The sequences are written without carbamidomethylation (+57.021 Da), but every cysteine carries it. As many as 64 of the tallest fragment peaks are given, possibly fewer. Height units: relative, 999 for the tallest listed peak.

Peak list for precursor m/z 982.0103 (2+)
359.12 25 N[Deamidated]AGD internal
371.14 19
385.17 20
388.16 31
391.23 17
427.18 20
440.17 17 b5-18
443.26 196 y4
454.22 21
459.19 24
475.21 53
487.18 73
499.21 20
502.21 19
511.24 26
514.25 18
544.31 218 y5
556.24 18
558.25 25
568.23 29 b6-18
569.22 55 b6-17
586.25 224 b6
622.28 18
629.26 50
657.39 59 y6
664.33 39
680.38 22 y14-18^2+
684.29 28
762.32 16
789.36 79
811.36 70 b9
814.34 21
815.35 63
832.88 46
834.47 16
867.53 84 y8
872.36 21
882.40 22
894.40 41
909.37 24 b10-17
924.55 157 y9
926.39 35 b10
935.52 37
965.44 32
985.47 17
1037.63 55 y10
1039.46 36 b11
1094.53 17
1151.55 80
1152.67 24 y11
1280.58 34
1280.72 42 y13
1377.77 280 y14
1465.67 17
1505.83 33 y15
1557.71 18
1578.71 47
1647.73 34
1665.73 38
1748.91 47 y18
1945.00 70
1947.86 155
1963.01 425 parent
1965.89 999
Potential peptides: {"VN[Deamidated]AGDQPGADLGPLITPQAK": "95%"}
Modifications: deamidation on N2
Formula: C85H139N23O30
Calculated mass: 1962.0058 Da
Precursor error: +0.1 ppm
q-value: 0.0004
Source protein: Methylmalonate-semialdehyde/malonate-semialdehyde dehydrogenase [acylating], mitochondrial (Aldh6a1, Q9EQ20)
Observed mass: 1962.006 Da
Order not fixed by the main ion series: V1-N2, A3-D5, G8-A9, P13-L14, P17-K20

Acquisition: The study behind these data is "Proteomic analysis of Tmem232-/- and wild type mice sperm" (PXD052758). Sample from Mus musculus. Conditions of this sample: material: sperm from caudal epididymis; time: 8 weeks old; multiplexed genotypes: Tmem232 knockout and wild type. The protease here was trypsin. Spectra were acquired on timsTOF Pro. Charge deconvolution was applied to those fragments whose charge was readable.